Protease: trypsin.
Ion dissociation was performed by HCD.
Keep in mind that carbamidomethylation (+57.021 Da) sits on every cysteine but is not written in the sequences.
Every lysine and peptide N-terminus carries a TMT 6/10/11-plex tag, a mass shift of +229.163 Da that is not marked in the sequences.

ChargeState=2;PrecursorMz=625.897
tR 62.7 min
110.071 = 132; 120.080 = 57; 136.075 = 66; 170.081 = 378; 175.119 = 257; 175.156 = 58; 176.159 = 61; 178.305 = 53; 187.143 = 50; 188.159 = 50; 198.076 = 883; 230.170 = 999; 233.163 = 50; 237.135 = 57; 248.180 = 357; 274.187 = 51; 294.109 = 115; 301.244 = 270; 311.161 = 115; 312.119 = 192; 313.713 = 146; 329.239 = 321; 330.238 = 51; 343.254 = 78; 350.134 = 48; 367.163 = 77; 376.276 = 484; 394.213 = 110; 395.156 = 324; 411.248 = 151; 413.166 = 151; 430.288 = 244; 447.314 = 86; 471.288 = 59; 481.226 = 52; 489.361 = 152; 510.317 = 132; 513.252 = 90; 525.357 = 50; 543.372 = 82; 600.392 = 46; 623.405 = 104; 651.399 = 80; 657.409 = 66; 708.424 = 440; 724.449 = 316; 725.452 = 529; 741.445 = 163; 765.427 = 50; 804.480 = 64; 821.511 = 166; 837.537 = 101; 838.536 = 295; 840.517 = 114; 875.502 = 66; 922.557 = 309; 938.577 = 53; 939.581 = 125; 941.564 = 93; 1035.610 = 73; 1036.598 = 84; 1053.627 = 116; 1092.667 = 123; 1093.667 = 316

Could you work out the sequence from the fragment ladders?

The precursor's neutral mass is 1249.779 Da, given m/z 625.897 and charge 2+.

The y series goes from the C-terminus, and its starting value is water plus a proton (19.018):
y1 376.276: +357.258 = K(+229.16)
y2 447.314: +71.038 = A
y4 651.399: +204.085 = a gap that fits F + G (order open)
y5 708.424: +57.025 = G
y6 821.511: +113.087 = L/I
y7 922.557: +101.046 = T
The last y ion falls 328.23 short of MH+, which corresponds to V with the terminal +229.16

For the b series, read from the N-terminus and start from a proton (1.007):
b1 329.239: +328.232 = V with the terminal +229.16
b2 430.288: +101.049 = T
b3 543.372: +113.084 = L/I
b4 600.392: +57.020 = G
b5 657.409: +57.017 = G
b6 804.480: +147.071 = F
The whole peptide (MH+ - H2O) lies 428.30 above the last b ion, matching a gap that fits A + K(+229.16) (order open)

The peptide matched here is VTIGGFAK; its mass is calculated as 1249.780 Da. Caveat: nothing in these steps tells L from I.

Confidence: 99%
Matched peaks: 376.28 (y1), 447.31 (y2), 651.40 (y4), 708.42 (y5), 821.51 (y6), 922.56 (y7), 329.24 (b1), 430.29 (b2), 543.37 (b3), 600.39 (b4), 657.41 (b5), 804.48 (b6), 525.36 (b3-H2O), 301.24 (a1), 120.08 (imm(F)), 230.17 (cleaved tag)